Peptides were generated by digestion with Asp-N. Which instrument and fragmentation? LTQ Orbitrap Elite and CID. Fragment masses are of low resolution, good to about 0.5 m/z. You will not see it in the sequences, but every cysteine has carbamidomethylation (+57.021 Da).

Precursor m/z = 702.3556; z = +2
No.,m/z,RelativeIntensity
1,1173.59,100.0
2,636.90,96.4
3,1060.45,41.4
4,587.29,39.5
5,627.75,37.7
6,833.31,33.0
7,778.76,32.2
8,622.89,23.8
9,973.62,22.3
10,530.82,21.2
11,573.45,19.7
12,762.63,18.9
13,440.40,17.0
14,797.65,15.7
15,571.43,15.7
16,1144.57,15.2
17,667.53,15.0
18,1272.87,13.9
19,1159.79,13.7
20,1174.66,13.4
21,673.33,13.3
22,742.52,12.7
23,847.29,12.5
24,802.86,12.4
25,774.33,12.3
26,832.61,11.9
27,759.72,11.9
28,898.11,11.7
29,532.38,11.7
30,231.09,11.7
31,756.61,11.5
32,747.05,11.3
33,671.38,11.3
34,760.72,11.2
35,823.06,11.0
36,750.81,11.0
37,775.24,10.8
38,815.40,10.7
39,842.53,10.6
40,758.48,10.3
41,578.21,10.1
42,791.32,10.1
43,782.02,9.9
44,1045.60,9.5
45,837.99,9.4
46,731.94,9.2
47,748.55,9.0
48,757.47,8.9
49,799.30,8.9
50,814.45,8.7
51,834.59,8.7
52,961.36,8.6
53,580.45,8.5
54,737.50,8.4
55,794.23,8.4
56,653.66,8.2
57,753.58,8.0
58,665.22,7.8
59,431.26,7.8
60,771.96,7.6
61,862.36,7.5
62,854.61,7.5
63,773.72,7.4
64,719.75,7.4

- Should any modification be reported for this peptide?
  No modification to report.

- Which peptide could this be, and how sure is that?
    DEGETDWKVIVI (confidence 0.99)

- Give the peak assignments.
  - y2+, 231.09
- b4+, 431.26
- y5+, 571.43
- y10++, 580.45
- b10++, 587.29
- b11++, 636.90
- b7-H2O+, 815.40
- b7+, 833.31
- y7-H2O+, 854.61
- b8+, 961.36
- y8+, 973.62
- b9+, 1060.45
- y10+, 1159.79
- b10+, 1173.59
- b10+ isotope, 1174.66

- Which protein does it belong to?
  Inorganic pyrophosphatase (ppa1, P19117), residues 149 to 160.

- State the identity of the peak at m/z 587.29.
  The peak at m/z 587.29 is b10++: the first 10 residues (DEGETDWKVI), charge 2+.